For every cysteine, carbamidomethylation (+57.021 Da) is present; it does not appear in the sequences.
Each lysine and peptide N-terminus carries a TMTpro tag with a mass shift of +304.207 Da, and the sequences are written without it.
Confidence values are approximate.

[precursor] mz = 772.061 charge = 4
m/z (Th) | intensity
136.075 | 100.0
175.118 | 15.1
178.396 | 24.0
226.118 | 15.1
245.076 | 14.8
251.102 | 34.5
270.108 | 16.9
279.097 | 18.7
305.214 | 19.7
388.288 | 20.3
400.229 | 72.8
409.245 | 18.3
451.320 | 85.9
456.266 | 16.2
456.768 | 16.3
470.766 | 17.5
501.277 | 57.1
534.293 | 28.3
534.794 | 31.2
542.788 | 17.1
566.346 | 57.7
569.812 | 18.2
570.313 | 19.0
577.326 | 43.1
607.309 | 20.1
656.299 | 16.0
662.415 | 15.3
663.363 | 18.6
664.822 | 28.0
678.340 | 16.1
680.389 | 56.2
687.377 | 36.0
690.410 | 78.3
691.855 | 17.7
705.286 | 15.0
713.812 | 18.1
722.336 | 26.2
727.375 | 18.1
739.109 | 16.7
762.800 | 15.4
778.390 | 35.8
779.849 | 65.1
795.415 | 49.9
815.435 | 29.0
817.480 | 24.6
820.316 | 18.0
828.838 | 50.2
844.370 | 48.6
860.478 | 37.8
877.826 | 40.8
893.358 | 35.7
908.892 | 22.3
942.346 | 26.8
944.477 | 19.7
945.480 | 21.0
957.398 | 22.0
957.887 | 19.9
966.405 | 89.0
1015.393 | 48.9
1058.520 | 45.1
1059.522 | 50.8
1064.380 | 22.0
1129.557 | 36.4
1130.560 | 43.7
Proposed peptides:
#1 RQIDS[Phospho]S[Phospho]EEDDDEEDYDNDK: 99%
Calculated mass: 3084.2255 Da | Bonds covered: 11 of 18 | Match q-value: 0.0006 | Species: Homo sapiens | Precursor neutral mass: 3084.215 Da
Assignments: 451.320 is y1+ | 566.346 is y2+ | 680.389 is y3+ | 795.415 is y4+ | 817.480 is b4+ | 409.245 is b4++ | 705.286 is b8++ | 762.800 is b9++ | 820.316 is b10++ | 877.826 is b11++ | 942.346 is b12++ | 1064.380 is b14++ | 663.363 is y3-NH3+ | 778.390 is y4-NH3+ | 656.299 is b8-H3PO4++ | 713.812 is b9-H3PO4++ | 828.838 is b11-H3PO4++ | 893.358 is b12-H3PO4++ | 957.887 is b13-H3PO4++ | 1015.393 is b14-H3PO4++ | 136.075 is immonium Y | 305.214 is cleaved tag

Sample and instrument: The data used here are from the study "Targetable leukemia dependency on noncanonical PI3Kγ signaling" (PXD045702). Species of origin: Homo sapiens. Sample conditions: extract: phosphopeptide enrichment (Fe-NTA). Enzymatic digestion was performed using trypsin. Run on Orbitrap Fusion Lumos, fragmented with HCD.